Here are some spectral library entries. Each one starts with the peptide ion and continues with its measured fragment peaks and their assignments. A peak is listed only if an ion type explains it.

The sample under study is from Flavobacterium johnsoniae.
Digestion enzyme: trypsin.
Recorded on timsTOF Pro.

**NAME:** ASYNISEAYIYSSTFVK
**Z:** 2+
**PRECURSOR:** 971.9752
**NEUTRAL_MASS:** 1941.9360
Mz:304.1307 i:10 ann:b3-H2O
Mz:322.1436 i:11 ann:b3
Mz:408.1849 i:10 ann:a4
Mz:418.1725 i:13 ann:b4-H2O
Mz:436.1794 i:54 ann:b4
Mz:478.2322 i:19 ann:int(SYNI)
Mz:494.2959 i:15 ann:y4
Mz:511.2531 i:11 ann:int(AYIY)
Mz:521.2720 i:55 ann:a5
Mz:532.2451 i:28 ann:b5-NH3
Mz:549.2653 i:100 ann:b5
Mz:636.2943 i:11 ann:b6
Mz:668.3654 i:17 ann:y6
Mz:747.3363 i:25 ann:b7-H2O
Mz:765.3366 i:12 ann:b7
Mz:818.3692 i:19 ann:b8-H2O
Mz:831.4178 i:60 ann:y7
Mz:944.5134 i:35 ann:y8
Mz:963.4768 i:25 ann:precursor-NH3^2
Mz:981.4343 i:12 ann:b9-H2O
Mz:1107.5717 i:62 ann:y9
Mz:1178.6121 i:26 ann:y10
Mz:1179.6155 i:28 ann:y10+i
Mz:1394.6863 i:84 ann:y12
END
How sure: secure

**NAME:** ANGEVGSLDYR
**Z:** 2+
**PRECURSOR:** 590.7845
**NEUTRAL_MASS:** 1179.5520
Mz:321.1554 i:6 ann:y2-NH3
Mz:338.1783 i:10 ann:y2
Mz:354.1373 i:9 ann:b4-H2O
Mz:355.1229 i:4 ann:b4-NH3
Mz:373.1703 i:4 ann:int(EVGS)
Mz:453.2047 i:4 ann:y3
Mz:548.2739 i:1 ann:y4-H2O
Mz:566.2900 i:6 ann:y4
Mz:581.7737 i:12 ann:precursor-H2O^2
Mz:653.3330 i:22 ann:y5
Mz:710.3484 i:100 ann:y6
Mz:809.4139 i:72 ann:y7
Mz:921.4471 i:4 ann:y8-NH3
Mz:938.4538 i:10 ann:y8
Mz:995.4793 i:31 ann:y9
END
How sure: secure